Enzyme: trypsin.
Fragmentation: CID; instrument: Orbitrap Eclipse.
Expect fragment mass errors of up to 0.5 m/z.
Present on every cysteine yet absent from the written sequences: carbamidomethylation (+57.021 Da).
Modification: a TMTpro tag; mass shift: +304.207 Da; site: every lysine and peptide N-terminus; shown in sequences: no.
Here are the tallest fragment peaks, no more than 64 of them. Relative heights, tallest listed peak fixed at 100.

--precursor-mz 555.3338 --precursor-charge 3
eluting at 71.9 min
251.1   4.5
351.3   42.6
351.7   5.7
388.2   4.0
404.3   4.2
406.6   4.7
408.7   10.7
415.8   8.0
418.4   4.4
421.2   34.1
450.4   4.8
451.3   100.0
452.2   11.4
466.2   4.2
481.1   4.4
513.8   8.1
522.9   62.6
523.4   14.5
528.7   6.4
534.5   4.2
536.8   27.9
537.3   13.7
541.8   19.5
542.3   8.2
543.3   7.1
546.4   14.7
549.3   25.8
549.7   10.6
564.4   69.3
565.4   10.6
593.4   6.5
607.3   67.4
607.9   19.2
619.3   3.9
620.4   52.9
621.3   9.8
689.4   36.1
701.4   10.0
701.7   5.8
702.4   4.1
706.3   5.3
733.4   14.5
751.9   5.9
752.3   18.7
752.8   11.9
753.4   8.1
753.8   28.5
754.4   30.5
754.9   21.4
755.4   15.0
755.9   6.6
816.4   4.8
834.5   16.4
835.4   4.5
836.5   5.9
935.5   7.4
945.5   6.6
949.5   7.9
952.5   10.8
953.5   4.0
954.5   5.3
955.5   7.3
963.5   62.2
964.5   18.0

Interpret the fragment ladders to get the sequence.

The 3+ precursor ion, m/z 555.3338, has neutral mass 1662.980 Da.

We read the y series from the C-terminus, starting from water plus a proton (19.018):
y1 451.3: +432.3 = K(+304.21)
y2 564.4: +113.1 = L/I
y3 701.4: +137.0 = H
Remaining mass between the last y ion and MH+: 962.6 = residues not identified by this step

b ions, from the N-terminus, starting at a proton (1.007):
b1 418.4: +417.4 = L/I with the terminal +304.21
b3 620.4: +202.0 = a gap that could be A + M, or D + S, or T + T
b4 733.4: +113.0 = L/I
b5 834.5: +101.1 = T
b6 963.5: +129.0 = E
The gap from the last b ion to the whole peptide (MH+, less water) is 682.5, which corresponds to residues not identified by this step

These singly charged ions give only part of the sequence: L[202.0]LTEHLK. Leu and Ile weigh the same, so both are written L.

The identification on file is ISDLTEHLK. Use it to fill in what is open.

SD accounts for the 202.0 gap (calc. 202.059).
The whole peptide comes to 1662.980 Da, against 1662.980 measured.

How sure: 99%
Identified fragments: 451.3 = y1 +K; 564.4 = y2 +L; 701.4 = y3 +H; 351.3 = y3++; 415.8 = y4++ +E; 466.2 = y5++ +T; 522.9 = y6++ +L; 418.4 = b1 +I; 620.4 = b3 +SD; 733.4 = b4 +L; 834.5 = b5 +T; 963.5 = b6 +E; 607.3 = b8++ +HL; 546.4 = y2-H2O; 513.8 = y6-H2O++; 408.7 = b5-H2O++; 541.8 = b7-H2O++; 549.3 = precursor-H2O+++; 452.2 = y1 isotope; 565.4 = y2 isotope; 621.3 = b3 isotope; 835.4 = b5 isotope; 964.5 = b6 isotope